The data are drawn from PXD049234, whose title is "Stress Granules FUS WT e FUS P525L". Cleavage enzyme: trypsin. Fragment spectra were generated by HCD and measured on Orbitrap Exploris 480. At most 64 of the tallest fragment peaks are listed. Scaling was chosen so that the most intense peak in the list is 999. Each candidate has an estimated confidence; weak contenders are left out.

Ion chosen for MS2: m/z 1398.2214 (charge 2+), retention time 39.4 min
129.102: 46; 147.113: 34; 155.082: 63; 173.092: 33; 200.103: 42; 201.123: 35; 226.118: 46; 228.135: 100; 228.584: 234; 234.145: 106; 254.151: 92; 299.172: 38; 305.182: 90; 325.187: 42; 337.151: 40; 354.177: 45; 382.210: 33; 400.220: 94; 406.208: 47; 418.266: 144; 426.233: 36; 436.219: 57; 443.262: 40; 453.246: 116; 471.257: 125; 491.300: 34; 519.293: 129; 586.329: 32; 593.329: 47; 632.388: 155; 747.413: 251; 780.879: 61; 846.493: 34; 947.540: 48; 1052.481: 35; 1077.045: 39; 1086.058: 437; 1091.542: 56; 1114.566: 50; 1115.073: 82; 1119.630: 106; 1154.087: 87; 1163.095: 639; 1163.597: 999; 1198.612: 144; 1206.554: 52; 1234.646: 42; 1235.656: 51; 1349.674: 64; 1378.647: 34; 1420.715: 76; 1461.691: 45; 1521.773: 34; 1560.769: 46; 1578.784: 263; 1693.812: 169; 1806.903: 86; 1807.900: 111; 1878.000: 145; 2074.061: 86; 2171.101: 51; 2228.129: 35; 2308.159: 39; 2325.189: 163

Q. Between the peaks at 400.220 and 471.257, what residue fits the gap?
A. The two peaks differ by 71.037; this matches alanine (A), residue mass 71.037.

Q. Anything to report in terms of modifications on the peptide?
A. No, none to report.

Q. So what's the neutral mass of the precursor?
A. Neutral mass: 2794.428 Da; formula: (m/z − 1.00728) × 2.

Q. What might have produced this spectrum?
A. ATVQAPGPPGLLDGTADDATTVDTLLASK (prob. 99%)

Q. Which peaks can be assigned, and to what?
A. 147.113 y1; 234.145 y2; 305.182 y3; 418.266 y4; 846.493 y8; 947.540 y9; 1119.630 y11; 1234.646 y12; 1349.674 y13; 1420.715 y14; 1521.773 y15; 1578.784 y16; 1693.812 y17; 1806.903 y18; 2074.061 y21; 2171.101 y22; 1086.058 y22 2+; 2228.129 y23; 1114.566 y23 2+; 2325.189 y24; 1163.095 y24 2+; 1198.612 y25 2+; 173.092 b2; 400.220 b4; 471.257 b5; 129.102 y1-H2O; 1560.769 y16-H2O; 1077.045 y22-H2O 2+; 2308.159 y24-NH3; 1154.087 y24-H2O 2+; 155.082 b2-H2O; 254.151 b3-H2O; 382.210 b4-H2O; 453.246 b5-H2O; 443.262 a5; 200.103 internal QA; 201.123 internal TV; 226.118 internal APG; 228.135 internal VQ; 299.172 internal VQA; 354.177 internal QAPG; 406.208 internal PGPPG; 519.293 internal PGPPGL; 593.329 internal PPGLLD; 1115.073 y23 2+ isotope; 1163.597 y24 2+ isotope; 1235.656 y12 isotope; 1807.900 y18 isotope

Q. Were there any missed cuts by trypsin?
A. No missed cleavages.

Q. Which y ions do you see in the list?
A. y1, y2, y3, y4, y8, y9, y11, y12, y13, y14, y15, y16, y17, y18, y21, y22, y23, y24 and y25.

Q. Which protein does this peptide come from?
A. Integrator complex assembly factor BRAT1 (BRAT1, Q6PJG6), residues 330 to 358.